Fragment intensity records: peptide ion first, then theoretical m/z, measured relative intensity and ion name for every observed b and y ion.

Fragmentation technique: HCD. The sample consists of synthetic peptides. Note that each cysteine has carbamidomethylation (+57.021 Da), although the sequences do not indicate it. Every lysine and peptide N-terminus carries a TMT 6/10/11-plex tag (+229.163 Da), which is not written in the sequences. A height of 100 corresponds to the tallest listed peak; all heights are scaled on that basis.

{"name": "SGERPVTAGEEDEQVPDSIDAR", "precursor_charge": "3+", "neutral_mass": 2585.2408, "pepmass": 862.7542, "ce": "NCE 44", "mz": [246.156,175.119,561.299,729.357,773.379,503.266,607.322,1457.707,793.878,317.202,374.224,671.844,676.326,361.183,857.908,1129.548,330.187,1213.637,514.290,542.801,872.447,1342.680,1586.750,428.248,474.267,478.772,1000.506,1084.595], "rel": [100.0,30.0,27.0,27.0,16.0,12.0,9.0,9.0,8.0,7.0,5.0,5.0,5.0,4.0,4.0,4.0,3.0,3.0,2.0,2.0,2.0,2.0,2.0,1.0,1.0,1.0,1.0,1.0], "label": ["y2","y1","y5","b12++","y7","b3","b10++","b12","b13++","b1","b2","b11++","y6","y3","b14++","y10","b4++","b10","b8++","b9++","y8","b11","b13","b6++","y4","b7++","y9","b9"]}

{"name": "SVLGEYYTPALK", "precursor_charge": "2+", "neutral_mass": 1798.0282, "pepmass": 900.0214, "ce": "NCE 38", "mz": [657.450,416.271,376.276,715.419,317.202,878.482,529.355,489.360,758.497,1041.545,586.376,1142.593,921.561,1084.624,1270.688,560.397,1383.772,1310.683,1213.667,1423.767,1482.841], "rel": [100.0,58.0,55.0,53.0,46.0,39.0,37.0,27.0,26.0,22.0,21.0,21.0,14.0,10.0,10.0,6.0,5.0,4.0,3.0,3.0,2.0], "label": ["y4","b2","y1","b5","b1","b6","b3","y2","y5","b7","b4","b8","y6","y7","y9","y3","y10","b10","y8","b11","y11"]}

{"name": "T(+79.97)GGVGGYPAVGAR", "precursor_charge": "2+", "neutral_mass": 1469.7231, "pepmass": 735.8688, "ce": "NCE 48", "mz": [175.119,570.336,303.178,847.442,402.246,1060.553,246.156,473.283,738.339,790.421,525.227,733.399,901.402,1003.532,624.296,946.510,681.317,285.672], "rel": [100.0,43.0,22.0,20.0,14.0,13.0,9.0,8.0,8.0,8.0,6.0,6.0,6.0,6.0,4.0,4.0,3.0,2.0], "label": ["y1","y6","y3","y9","y4","y12","y2","y5","b6","y8","b3","y7","b7","y11","b4","y10","b5","y6++"]}